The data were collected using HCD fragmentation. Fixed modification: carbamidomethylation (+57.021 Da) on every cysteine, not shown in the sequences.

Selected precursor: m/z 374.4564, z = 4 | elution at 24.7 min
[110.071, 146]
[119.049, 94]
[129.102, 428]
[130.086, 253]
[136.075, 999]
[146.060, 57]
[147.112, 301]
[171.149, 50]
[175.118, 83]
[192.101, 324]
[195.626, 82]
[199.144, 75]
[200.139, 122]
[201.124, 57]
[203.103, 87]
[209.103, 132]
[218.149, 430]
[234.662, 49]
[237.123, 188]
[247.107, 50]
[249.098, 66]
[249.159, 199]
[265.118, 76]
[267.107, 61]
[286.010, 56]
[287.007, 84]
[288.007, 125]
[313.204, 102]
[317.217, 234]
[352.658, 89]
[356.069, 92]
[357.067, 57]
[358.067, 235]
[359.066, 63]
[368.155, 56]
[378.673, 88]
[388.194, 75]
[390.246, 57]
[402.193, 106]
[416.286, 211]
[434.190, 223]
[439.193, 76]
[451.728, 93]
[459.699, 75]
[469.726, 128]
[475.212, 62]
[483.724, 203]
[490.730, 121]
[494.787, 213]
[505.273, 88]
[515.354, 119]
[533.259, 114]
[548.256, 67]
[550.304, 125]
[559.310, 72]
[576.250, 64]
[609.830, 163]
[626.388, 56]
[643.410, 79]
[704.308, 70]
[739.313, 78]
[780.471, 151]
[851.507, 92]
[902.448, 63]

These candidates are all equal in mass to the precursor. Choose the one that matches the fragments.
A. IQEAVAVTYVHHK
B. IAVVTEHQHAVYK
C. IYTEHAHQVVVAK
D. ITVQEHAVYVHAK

C fits best. How many b and y ions does each candidate match? 1 for A, 1 for B, 12 for C and 2 for D.

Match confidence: 99%
Ions assigned:
136.075 → imm(Y)
218.149 → y_2
129.102 → y_1-18
147.112 → y_1
130.086 → y_1-17
317.217 → y_3
494.787 → y_9(2+)
416.286 → y_4
249.159 → a_2
237.123 → int YT-28
609.830 → y_11(2+)
780.471 → y_7
110.071 → imm(H)
209.103 → int HA
550.304 → y_10-18(2+)
200.139 → y_2-18
490.730 → b_8(2+)
515.354 → y_5
851.507 → y_8
643.410 → y_6
265.118 → int YT
439.193 → int TEHA
199.144 → int VV
559.310 → y_10(2+)
249.098 → int EH-18
267.107 → int EH
201.124 → y_2-17
368.155 → int TEH
626.388 → y_6-17
171.149 → int VV-28
247.107 → int YT-18